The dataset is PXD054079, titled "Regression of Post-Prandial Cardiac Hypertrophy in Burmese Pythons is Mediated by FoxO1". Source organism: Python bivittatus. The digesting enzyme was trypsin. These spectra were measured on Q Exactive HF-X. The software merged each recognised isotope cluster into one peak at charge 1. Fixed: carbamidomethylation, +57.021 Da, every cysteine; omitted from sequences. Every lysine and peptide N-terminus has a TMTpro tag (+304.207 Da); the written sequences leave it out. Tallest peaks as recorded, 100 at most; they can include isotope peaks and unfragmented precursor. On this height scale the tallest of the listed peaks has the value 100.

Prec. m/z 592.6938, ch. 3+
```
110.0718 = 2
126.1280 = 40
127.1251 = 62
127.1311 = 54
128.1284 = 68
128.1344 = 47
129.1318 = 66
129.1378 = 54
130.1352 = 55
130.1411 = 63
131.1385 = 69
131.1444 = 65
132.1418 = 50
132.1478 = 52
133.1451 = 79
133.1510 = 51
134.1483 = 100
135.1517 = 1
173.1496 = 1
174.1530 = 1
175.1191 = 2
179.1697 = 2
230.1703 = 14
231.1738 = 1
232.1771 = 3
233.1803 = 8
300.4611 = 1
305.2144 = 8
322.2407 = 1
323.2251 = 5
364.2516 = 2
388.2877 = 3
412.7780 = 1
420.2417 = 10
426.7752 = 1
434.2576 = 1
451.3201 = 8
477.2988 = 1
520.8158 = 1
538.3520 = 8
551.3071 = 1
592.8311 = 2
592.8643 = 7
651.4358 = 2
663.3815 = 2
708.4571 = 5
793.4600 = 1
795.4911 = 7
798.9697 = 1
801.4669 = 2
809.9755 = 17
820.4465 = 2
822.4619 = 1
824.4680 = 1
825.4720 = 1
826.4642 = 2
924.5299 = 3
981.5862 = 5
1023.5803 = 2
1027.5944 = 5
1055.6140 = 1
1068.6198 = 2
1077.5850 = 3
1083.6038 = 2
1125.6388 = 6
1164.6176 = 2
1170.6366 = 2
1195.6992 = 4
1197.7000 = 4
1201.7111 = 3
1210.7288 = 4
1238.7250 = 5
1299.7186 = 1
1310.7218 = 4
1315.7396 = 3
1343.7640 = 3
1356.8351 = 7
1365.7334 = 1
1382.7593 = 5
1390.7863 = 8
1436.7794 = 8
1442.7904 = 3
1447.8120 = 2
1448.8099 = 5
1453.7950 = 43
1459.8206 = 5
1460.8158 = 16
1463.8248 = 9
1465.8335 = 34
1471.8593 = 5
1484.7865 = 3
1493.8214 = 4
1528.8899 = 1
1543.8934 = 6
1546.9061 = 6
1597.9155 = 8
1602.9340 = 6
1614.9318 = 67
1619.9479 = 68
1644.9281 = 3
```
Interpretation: DKESGLSK
Conf.: 0.90
Mods: only the fixed ones; Chemical formula: C59[13C]21H137N13[15N]6O24; Monoisotopic mass: 1775.0610 Da; Error: -0.8 ppm; Intensity explained: 71%; Source protein: ER membrane protein complex subunit 1 (EMC1, A0A9F2R5J4); Residues: 548-555; Taxon: Python bivittatus; Measured neutral mass: 1775.060 Da; Stretches of unproven order: none
Identified fragments:
126.1280 tag reporter
127.1251 tag reporter
127.1311 tag reporter
128.1284 tag reporter
128.1344 tag reporter
129.1318 tag reporter
129.1378 tag reporter
130.1352 tag reporter
130.1411 tag reporter
131.1385 tag reporter
131.1444 tag reporter
132.1418 tag reporter
132.1478 tag reporter
133.1451 tag reporter
133.1510 tag reporter
134.1483 tag reporter
135.1517 tag reporter
305.2144 intact tag
420.2417 b1
426.7752 b2^2
451.3201 y1
538.3520 y2
651.4358 y3
663.3815 b7^2
708.4571 y4
795.4911 y5
924.5299 y6
981.5862 b3
1068.6198 b4
1125.6388 b5
1210.7288 a6
1238.7250 b6
1356.8351 y7